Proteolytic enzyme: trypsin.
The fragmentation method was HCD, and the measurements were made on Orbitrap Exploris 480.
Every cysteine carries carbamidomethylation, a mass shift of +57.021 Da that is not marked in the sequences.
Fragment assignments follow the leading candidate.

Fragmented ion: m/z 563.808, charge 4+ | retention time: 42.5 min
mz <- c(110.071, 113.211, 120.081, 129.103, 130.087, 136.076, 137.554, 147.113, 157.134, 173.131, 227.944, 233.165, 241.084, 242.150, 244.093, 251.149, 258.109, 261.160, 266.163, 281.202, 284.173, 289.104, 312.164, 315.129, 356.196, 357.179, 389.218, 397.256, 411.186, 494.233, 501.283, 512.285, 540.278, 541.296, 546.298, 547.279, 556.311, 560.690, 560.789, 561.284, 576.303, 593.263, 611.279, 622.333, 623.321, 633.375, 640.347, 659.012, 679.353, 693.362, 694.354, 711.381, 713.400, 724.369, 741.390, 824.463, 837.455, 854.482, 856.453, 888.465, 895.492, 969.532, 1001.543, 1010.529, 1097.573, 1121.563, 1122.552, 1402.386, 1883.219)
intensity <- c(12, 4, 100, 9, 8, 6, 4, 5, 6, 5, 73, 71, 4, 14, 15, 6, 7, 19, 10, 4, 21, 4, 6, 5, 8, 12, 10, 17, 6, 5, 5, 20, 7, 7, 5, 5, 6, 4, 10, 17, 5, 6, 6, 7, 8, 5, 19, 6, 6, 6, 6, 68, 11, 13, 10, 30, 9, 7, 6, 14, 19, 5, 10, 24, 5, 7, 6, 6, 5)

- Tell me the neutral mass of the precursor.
  2251.203 Da. Working: subtract the proton mass 1.00728 from the m/z, then multiply by 4.

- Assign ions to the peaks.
  y1 +K (147.113), y2 +H (284.173), y3 +L (397.256), y4 +D (512.285), y5 +Q (640.347), y6 +A (711.381), y6^2 (356.196), y7 +L (824.463), y8 +A (895.492), y9 +D (1010.529), b2 +FL (261.160), b3 +Q (389.218), b7 (888.465), b8 +L (1001.543), b11^2 +LQD (679.353), y1-18 (129.103), y1-17 (130.087), y2-18 (266.163), y5-18 (622.333), y5-17 (623.321), y5-17^2 (312.164), y6-18 (693.362), y6-17 (694.354), y10-17 (1121.563), y10-18^2 (560.789), y10-17^2 (561.284), a2 (233.165), int. LQ (242.150), int. EN (244.093), int. LH (251.149), int. QE (258.109), int. QDA (315.129), int. LQD (357.179), imm. H (110.071), imm. F (120.081)

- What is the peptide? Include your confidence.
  {"FLQENKQLLQDALAQDLHK": "99%"}

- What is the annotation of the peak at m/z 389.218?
  m/z 389.218 corresponds to b3, i.e. the first 3 residues (FLQ), charge 1+.

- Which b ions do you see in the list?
  b2, b3, b7, b8 and b11.

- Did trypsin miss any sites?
  Cleavage was missed after K6, for a total of 1.

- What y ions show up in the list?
  y1, y2, y3, y4, y5, y6, y7, y8 and y9.